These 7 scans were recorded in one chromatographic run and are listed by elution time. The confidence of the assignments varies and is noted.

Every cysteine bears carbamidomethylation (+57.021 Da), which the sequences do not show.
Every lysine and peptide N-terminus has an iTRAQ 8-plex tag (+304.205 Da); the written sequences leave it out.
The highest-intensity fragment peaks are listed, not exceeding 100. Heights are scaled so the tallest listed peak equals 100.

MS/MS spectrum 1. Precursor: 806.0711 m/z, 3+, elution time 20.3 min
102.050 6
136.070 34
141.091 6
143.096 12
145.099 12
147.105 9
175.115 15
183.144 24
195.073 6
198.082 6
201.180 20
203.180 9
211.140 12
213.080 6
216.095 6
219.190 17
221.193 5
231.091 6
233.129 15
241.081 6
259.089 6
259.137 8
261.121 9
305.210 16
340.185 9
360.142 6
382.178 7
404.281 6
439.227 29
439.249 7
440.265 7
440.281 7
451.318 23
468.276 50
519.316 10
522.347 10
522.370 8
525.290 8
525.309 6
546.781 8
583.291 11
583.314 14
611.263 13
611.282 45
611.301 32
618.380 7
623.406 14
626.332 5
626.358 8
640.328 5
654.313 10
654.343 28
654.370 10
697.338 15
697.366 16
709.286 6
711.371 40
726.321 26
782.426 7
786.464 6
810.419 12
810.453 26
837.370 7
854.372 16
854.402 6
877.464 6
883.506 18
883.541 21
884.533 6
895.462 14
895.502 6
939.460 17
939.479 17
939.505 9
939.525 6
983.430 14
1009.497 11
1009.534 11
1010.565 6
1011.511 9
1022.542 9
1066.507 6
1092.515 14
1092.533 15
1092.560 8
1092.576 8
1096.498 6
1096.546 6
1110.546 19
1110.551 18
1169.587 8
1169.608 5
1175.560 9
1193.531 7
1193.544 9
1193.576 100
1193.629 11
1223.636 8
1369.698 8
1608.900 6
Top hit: YGEGPSNTLPLEQN(+0.98)GDYTR
Assignment confidence: 99%
Mods: deamidation on N14
Precursor mass error: +17.3 ppm
Peaks accounted for:
y_2-NH3+: 259.137
y_3+: 439.227
a_1+: 440.281
b_1+: 468.276
b_2+: 525.290
y_5+: 611.282
a_3+: 626.358
b_3+: 654.343
y_6-NH3+: 709.286
b_4+: 711.371
y_6+: 726.321
y_7+: 854.372
b_6+: 895.462
y_8+: 983.430
b_7+: 1009.497
b_8-H2O+: 1092.533
y_9+: 1096.498
b_8+: 1110.546
y_10-H2O+: 1175.560
y_10+: 1193.544
b_9+: 1223.636

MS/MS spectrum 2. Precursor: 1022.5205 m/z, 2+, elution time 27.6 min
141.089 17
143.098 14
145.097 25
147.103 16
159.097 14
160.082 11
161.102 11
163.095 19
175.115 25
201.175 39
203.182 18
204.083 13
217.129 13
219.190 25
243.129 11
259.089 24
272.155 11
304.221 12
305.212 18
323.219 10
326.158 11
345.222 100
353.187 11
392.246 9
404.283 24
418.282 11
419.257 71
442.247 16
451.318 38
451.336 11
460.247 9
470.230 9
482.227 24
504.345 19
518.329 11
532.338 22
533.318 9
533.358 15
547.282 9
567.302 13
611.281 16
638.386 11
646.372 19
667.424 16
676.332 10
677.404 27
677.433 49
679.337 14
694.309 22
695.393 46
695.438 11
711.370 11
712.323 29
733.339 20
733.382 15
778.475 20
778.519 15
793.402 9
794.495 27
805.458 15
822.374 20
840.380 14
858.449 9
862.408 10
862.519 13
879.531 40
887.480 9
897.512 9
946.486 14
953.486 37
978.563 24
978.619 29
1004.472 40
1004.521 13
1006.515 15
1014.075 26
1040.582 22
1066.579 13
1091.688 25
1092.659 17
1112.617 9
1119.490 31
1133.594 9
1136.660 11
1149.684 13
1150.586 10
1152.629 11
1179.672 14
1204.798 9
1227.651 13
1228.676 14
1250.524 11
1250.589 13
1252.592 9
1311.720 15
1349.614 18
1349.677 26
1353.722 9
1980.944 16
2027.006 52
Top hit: NLYVMDAAEGESN(+0.98)GLR
Assignment confidence: 99%
Mods: deamidation on N13
Precursor mass error: +18.5 ppm
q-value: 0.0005
Peaks accounted for:
cleaved tag: 305.212
y_3+: 345.222
b_1+: 419.257
y_4+: 460.247
a_2+: 504.345
b_2+: 532.338
y_5+: 547.282
y_6+: 676.332
b_3-H2O+: 677.404
b_3+: 695.393
y_7+: 733.339
y_10+: 1004.472
y_11+: 1119.490
y_12+: 1250.524
y_13+: 1349.614

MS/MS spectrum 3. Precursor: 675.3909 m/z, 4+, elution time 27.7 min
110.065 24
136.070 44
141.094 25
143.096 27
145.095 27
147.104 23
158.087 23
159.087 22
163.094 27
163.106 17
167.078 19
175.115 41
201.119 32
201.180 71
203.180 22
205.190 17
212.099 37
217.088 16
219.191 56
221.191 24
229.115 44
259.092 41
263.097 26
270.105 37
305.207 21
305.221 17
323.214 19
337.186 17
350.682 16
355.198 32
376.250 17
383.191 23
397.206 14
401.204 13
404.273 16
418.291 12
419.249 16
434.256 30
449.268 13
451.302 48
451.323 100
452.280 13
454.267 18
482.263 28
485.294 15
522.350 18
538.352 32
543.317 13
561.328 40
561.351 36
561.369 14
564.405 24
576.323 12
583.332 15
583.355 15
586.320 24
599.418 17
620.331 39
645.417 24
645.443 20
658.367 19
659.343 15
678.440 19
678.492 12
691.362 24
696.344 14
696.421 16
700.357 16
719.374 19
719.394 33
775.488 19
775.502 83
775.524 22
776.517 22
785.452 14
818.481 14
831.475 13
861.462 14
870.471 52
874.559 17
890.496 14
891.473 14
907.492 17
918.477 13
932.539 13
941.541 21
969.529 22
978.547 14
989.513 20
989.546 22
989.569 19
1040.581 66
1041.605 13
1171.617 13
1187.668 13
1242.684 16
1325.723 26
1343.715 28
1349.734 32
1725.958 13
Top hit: GSHNIGVAMATPN(+0.98)GLVVPNIK
Assignment confidence: 75%
Next best: GSHNIGVAMATPNGLVVPNIK at M+1 [10%]
The 1 Da shift has two readings: isotope or deamidation.
Peaks accounted for under the best match:
b_4++: 350.682
int PN(+0.98)GL: 383.191
b_2+: 449.268
y_1+: 451.323
int PN(+0.98)GLV: 482.263
y_2+: 564.405
b_3+: 586.320
y_3+: 678.440
b_4+: 700.357
y_4+: 775.502
b_6+: 870.471
y_5+: 874.559
a_7+: 941.541
b_7+: 969.529
b_8+: 1040.581
b_9+: 1171.617
b_11+: 1343.715

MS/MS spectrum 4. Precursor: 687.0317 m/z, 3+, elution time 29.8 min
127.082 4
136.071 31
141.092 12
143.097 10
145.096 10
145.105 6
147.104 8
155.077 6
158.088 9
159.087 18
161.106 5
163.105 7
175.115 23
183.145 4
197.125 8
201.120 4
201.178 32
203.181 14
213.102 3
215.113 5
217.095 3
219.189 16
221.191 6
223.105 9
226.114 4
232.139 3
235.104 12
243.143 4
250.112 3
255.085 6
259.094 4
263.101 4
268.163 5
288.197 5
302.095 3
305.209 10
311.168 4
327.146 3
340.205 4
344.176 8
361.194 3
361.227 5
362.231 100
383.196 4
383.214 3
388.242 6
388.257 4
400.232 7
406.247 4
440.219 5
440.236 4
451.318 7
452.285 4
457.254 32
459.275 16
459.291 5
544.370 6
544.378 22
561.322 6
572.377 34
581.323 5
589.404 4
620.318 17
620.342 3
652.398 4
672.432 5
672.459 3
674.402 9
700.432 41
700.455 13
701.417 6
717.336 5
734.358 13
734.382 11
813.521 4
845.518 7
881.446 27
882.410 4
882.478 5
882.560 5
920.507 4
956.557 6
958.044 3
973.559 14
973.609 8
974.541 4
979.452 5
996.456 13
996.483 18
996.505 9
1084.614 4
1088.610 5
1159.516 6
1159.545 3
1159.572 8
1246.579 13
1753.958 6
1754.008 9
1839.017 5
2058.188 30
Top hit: GPIQISYN(+0.98)FNYGPAGR
Assignment confidence: 65%
Next best: GPIQISYNFN(+0.98)YGPAGR [5%]; something unlisted [30%]
Same sequence; the site is what is uncertain.
Peaks accounted for under the best match:
y_2-NH3+: 215.113
y_2+: 232.139
b_1+: 362.231
y_4-NH3+: 383.196
y_4+: 400.232
y_5-NH3+: 440.219
int PIQI: 452.285
y_5+: 457.254
b_2+: 459.291
a_3+: 544.378
b_3+: 572.377
y_6+: 620.318
b_4+: 700.432
y_7-NH3+: 717.336
y_7+: 734.358
b_5+: 813.521
y_9+: 996.456
y_10+: 1159.516

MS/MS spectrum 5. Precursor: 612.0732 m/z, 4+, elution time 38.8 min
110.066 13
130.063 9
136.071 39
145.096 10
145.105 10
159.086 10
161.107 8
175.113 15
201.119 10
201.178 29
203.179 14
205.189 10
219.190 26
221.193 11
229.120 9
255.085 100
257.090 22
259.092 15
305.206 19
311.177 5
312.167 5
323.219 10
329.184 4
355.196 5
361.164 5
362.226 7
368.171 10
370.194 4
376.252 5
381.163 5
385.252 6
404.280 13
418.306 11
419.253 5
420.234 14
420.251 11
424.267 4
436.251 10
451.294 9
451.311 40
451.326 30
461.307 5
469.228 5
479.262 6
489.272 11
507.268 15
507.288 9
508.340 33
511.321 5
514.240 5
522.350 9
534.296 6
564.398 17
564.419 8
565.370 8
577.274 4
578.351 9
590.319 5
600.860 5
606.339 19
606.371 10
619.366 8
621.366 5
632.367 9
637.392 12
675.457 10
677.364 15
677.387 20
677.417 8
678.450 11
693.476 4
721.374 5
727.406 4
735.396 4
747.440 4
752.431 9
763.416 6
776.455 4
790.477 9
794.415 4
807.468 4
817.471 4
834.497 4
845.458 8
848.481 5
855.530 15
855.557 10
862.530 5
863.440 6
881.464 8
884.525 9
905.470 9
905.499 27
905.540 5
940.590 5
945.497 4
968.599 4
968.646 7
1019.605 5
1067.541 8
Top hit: N(+0.98)SVALDIVNFGEEDEGK
Assignment confidence: 98%
Mods: deamidation on N1
Precursor mass error: +4.3 ppm
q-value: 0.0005
Protein: 26S proteasome non-ATPase regulatory subunit 4 homolog (Ahy_A01g003961, A0A445EUE2)
Position in protein: 135-151
Species: Arachis hypogaea
Peaks accounted for:
b_1+: 420.234
y_1+: 451.311
b_2+: 507.268
y_2+: 508.340
a_3+: 578.351
b_3+: 606.339
y_3-H2O+: 619.366
y_3+: 637.392
b_4+: 677.387
y_4-NH3+: 735.396
y_5-H2O+: 863.440
y_5+: 881.464
b_6+: 905.499

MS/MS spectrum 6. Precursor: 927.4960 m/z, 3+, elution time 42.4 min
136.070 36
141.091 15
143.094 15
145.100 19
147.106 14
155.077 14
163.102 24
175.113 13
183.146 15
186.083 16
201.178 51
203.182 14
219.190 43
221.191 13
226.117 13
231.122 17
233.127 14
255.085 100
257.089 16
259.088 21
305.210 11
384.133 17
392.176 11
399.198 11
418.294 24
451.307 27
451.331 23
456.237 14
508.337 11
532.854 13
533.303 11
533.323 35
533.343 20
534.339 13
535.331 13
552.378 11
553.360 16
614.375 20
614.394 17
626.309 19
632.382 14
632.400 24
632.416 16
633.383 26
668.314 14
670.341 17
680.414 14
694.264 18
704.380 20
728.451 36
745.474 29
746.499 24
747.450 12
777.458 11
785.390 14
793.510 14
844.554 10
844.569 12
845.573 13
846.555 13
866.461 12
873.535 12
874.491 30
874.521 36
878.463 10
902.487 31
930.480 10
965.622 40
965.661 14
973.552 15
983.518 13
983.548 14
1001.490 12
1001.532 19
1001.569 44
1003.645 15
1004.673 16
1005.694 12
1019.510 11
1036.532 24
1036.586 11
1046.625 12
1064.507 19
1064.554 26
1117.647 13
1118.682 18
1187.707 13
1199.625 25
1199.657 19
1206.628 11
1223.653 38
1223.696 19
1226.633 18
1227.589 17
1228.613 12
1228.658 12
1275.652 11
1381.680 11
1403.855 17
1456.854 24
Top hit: FTFN(+0.98)SVPCGSYELVPYYK
Assignment confidence: 40%
Next best: something unlisted [60%]
Peaks accounted for:
cleaved tag: 305.210
y_2+: 614.375
y_3+: 777.458
y_4+: 874.491
y_5+: 973.552
y_14++: 983.518
b_6+: 1001.532

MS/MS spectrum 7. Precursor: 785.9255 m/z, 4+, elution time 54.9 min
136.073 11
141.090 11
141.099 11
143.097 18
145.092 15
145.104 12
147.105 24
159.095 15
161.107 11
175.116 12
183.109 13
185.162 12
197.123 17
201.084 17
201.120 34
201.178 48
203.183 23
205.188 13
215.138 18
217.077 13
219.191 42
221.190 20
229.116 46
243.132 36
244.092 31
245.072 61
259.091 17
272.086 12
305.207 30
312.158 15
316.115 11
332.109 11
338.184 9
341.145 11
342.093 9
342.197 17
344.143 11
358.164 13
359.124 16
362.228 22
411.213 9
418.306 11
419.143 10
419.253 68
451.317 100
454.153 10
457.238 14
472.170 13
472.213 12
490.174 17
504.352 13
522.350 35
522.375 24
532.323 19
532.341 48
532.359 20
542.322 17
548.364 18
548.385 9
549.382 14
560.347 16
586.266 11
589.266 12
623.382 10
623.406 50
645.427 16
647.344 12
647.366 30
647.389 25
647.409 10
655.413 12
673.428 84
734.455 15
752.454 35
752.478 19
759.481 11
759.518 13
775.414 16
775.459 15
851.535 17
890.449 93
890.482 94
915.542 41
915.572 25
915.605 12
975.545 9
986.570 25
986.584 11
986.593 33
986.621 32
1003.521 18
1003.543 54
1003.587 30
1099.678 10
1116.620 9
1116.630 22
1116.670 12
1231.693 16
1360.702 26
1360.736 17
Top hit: NLN(+0.98)QDILDEVIEVSSDEAVETAK
Assignment confidence: 98%
Mods: deamidation on N3
Precursor mass error: +15.8 ppm
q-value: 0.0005
Peaks accounted for:
int DEA: 316.115
int SDE: 332.109
int DEV: 344.143
int SSDE: 419.143
b_1+: 419.253
y_1+: 451.317
a_2+: 504.352
y_2+: 522.350
b_2+: 532.341
y_3+: 623.406
b_3+: 647.366
y_4+: 752.454
b_4+: 775.414
b_5+: 890.449
a_6+: 975.545
b_6+: 1003.543
b_7+: 1116.620
b_9+: 1360.702

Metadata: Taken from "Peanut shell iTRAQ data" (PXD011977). The biological source of the sample is Arachis hypogaea. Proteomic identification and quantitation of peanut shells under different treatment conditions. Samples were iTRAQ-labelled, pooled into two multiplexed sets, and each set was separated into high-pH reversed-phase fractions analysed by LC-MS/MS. Sample conditions: run type: fraction series; material: shell; extract: high-pH reversed-phase peptide fraction; itraq channels: mixed treatment conditions. The digest was prepared with trypsin. These spectra were measured on TripleTOF 5600.